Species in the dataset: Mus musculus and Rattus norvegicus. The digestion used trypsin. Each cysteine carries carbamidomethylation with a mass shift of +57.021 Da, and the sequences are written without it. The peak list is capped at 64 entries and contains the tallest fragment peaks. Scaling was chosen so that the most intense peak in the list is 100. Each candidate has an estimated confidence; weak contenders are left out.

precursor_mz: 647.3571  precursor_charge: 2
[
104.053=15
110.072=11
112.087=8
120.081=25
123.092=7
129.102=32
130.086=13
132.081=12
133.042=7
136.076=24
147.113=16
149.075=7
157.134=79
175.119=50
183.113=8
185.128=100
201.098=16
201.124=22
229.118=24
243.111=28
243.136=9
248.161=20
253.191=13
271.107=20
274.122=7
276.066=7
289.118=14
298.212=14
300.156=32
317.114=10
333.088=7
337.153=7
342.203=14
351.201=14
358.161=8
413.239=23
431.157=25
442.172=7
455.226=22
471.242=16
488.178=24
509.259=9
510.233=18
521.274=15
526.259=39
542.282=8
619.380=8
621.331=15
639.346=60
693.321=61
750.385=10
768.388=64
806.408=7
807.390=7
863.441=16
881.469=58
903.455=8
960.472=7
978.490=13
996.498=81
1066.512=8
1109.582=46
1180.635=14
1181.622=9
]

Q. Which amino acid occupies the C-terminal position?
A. Lysine (K)

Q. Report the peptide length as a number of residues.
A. The peptide is 11 residues long.

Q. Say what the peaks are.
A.
y1 +K	147.113
y5	621.331
y6 +F	768.388
y7 +L	881.469
y8 +S[Formyl]	996.498
y9 +I	1109.582
y10 +A	1180.635
b2 +LA	185.128
b3 +I	298.212
b4 +S[Formyl]	413.239
y1-H2O	129.102
y1-NH3	130.086
y6-H2O	750.385
y8-H2O	978.490
a2	157.134
int(IS[Formyl]-CO)	201.124
int(IS[Formyl])	229.118
int(AIS[Formyl])	300.156
int(IS[Formyl]L)	342.203
imm(M)	104.053
imm(F)	120.081

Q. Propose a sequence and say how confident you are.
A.
  LAIS[Formyl]LFLTMEK, 90%

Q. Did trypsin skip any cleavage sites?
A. No missed sites.

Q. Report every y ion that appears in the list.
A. y1, y5, y6, y7, y8, y9 and y10.

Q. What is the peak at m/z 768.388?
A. m/z 768.388 is assigned as y6, that is, the last 6 residues (FLTMEK), charge 1+.